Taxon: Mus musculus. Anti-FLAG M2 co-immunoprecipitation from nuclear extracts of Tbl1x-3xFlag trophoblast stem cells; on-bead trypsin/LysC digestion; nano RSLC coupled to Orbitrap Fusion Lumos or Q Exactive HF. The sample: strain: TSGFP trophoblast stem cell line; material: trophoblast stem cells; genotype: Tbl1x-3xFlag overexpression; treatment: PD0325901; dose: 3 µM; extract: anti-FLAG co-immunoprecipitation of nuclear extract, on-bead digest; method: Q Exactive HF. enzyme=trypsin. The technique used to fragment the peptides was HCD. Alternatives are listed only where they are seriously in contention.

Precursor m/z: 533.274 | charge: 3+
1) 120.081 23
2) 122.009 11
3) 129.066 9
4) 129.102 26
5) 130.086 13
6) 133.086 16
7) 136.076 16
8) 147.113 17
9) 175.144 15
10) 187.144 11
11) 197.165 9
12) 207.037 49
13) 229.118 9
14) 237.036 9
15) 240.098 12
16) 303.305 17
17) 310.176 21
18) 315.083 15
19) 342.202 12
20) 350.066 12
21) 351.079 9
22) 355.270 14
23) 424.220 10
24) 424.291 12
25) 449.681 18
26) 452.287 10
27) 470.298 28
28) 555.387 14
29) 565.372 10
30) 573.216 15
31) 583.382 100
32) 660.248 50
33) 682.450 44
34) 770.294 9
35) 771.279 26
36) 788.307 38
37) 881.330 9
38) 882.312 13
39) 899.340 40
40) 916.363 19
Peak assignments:
- y1-H2O, 129.102
- y1-NH3, 130.086
- Y immonium, 136.076
- y1, 147.113
- internal LD, 229.118
- internal SC[Methylthio], 237.036
- y2, 310.176
- internal LLD, 342.202
- internal SC[Methylthio]N, 351.079
- b3, 355.270
- y3, 424.220
- y7-H2O 2+, 449.681
- b4-H2O, 452.287
- b4, 470.298
- a5, 555.387
- b5-H2O, 565.372
- y4, 573.216
- b5, 583.382
- y5, 660.248
- b6, 682.450
- y6-H2O, 770.294
- y6-NH3, 771.279
- y6, 788.307
- y7-NH3, 899.340
- y7, 916.363
Candidates, best first:
- KLLDLVQQSC[Methylthio]NYK (secure, 99%)
Modifications: methylthio (MMTS) blocking on C10
Molecular formula: C69H116N18O21S2
Share of listed intensity explained: 71%
Bonds covered: 10 of 12
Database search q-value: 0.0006
Protein match: NHP2-like protein 1 (Snu13, Q9D0T1)
Residues: 21-33
Taxon: Mus musculus